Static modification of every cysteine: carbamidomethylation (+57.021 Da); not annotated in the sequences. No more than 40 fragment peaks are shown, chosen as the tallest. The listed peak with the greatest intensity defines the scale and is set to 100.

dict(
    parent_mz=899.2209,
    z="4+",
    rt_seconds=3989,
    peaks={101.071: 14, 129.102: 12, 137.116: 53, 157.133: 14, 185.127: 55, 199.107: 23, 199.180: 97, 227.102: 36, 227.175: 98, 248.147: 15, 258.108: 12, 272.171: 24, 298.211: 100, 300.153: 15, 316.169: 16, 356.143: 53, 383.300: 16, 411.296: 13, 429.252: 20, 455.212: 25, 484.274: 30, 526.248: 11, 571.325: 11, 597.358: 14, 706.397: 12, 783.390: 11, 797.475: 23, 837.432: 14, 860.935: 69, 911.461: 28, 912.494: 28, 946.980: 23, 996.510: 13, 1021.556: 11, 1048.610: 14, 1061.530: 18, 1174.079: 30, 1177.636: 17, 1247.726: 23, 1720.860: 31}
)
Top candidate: LLALMAQEQK[+8.0142]LPEEVATPTTDEEK[+8.0142]DSLIAIDR[+10.0083], probability 90%
Mods: a heavy SILAC label on K10, a heavy SILAC label on K24 and a heavy SILAC label on R32 | Chemical formula: C136[13C]18H259N31[15N]8O55S | Error: -5.9 ppm | Explained intensity: 81% | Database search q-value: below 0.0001 | Protein match: DNA-directed RNA polymerase I subunit RPA1 (POLR1A, O95602) | Location: 341-372 | Species: Homo sapiens
What each peak is:
y1 185.127
y2 300.153
y4 484.274
y5 597.358
y7 797.475
y8 912.494
y9 1048.610
y15 1720.860
y15^2 860.935
y16^2 911.461
y17^2 946.980
y18^2 996.510
y21^2 1174.079
b2 227.175
b3 298.211
b4 411.296
b11 1247.726
a2 199.180
a4 383.300
TP internal 199.107
PE internal 227.102
QE internal 258.108
ALM internal 316.169
PEE internal 356.143
LALM internal 429.252
PEEV internal 455.212
PEEVA internal 526.248
immonium Q 101.071

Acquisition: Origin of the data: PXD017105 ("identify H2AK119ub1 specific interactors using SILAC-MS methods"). Species: Homo sapiens. Conditions of this sample: strain: HEK293T; material: nuclear extract pull-down; extract: mononucleosome pull-down, in-gel digest; bait: H2AK119ub1 mononucleosome and unmodified H2A mononucleosome mixed. The protein sample was treated with trypsin for digestion. Acquisition details: instrument Q Exactive, fragmentation HCD.